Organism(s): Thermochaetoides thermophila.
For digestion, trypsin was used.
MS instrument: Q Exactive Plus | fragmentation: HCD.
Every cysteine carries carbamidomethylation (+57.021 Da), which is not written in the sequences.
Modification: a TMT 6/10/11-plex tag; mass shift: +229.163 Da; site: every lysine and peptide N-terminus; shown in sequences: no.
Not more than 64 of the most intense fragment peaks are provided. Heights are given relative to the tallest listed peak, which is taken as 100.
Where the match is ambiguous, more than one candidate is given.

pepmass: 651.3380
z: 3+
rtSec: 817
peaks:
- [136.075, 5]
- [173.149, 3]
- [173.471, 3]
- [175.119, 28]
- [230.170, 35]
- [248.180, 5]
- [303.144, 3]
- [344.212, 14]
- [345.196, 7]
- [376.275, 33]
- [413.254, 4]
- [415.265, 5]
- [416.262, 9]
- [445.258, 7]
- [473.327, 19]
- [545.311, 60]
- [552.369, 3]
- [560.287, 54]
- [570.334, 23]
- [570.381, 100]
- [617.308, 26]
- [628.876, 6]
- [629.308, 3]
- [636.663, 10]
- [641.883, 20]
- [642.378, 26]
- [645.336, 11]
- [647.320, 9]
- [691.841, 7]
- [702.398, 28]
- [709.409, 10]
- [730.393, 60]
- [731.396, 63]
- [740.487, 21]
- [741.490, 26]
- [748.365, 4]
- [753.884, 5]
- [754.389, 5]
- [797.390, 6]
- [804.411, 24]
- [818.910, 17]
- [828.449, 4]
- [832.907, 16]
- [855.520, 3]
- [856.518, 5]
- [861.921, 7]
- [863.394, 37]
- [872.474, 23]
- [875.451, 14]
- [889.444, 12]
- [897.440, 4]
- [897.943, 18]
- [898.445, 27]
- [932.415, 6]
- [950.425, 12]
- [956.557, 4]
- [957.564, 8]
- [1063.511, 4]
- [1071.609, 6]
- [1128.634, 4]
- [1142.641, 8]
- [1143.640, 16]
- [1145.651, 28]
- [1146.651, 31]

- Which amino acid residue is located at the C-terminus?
  R (arginine).

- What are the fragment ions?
  y1 +R 175.119
y5 570.334
y9++ 545.311
y14++ 753.884
y15++ +T 804.411
b1 +D 345.196
b4 +TGG 560.287
b5 +S 647.320
b6 +T 748.365
b7 +D 863.394
b8 +S 950.425
b9 +I 1063.511
b11++ +YR 691.841
b13++ +PN 797.390
b14++ +A 832.907
b15++ +I 889.444
y6-NH3 709.409
y7-NH3 872.474
y9-H2O 1071.609
b5-H2O 629.308
b8-H2O 932.415
prec-H2O+++ 645.336
imm(Y) 136.075
whole tag 230.170
y14++ 13C 754.389

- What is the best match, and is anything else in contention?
    DTGGSTDSIYRPNAIR, probability 99%
Looks chimeric with: NTDGLPPK (2+), giving y1 376.275, b2 445.258, y2 473.327, y3 570.381, b4 617.308, b5 730.393, y5 740.487, y7 956.557